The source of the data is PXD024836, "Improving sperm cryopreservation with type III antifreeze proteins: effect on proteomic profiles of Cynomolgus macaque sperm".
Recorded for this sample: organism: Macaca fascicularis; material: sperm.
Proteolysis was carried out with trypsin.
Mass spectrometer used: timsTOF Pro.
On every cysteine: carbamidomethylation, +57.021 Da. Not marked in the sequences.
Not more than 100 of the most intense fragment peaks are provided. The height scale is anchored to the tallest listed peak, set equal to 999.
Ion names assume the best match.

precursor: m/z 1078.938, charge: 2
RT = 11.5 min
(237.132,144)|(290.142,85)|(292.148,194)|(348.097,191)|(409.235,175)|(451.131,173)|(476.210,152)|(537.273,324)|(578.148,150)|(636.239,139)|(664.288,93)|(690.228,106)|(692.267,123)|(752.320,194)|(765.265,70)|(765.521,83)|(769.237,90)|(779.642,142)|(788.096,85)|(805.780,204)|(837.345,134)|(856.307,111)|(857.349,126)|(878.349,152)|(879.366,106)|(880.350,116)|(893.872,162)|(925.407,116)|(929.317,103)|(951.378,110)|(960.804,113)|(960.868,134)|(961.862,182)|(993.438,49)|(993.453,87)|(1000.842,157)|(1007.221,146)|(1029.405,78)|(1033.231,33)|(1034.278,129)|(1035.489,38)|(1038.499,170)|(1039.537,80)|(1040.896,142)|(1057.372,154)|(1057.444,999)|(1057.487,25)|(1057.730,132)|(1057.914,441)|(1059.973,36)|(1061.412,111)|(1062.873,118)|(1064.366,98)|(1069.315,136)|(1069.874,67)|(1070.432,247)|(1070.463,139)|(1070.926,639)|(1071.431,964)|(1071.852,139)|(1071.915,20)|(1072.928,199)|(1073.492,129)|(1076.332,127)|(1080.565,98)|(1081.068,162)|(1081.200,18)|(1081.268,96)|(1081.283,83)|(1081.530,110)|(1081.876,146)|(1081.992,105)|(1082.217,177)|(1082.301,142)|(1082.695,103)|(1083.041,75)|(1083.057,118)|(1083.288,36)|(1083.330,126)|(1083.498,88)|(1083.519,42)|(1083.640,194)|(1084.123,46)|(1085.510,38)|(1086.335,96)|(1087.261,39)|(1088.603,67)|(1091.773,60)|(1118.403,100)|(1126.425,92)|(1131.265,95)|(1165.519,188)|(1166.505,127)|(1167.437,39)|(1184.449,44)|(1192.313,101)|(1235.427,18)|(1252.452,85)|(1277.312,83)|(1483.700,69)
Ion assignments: {"y2": 290.142, "y4": 476.210, "y5": 636.239, "y6": 765.265, "y7": 878.349, "y15^2": 960.868, "y16^2": 1029.405, "b2": 237.132, "b4": 537.273, "b6": 857.349, "b12-H2O^2": 752.320, "precursor-NH3^2": 1070.432}
Peptide: VHK[Carbamyl]ECCHGDLLECADDR (30%)
Neutral mass: 2155.861 Da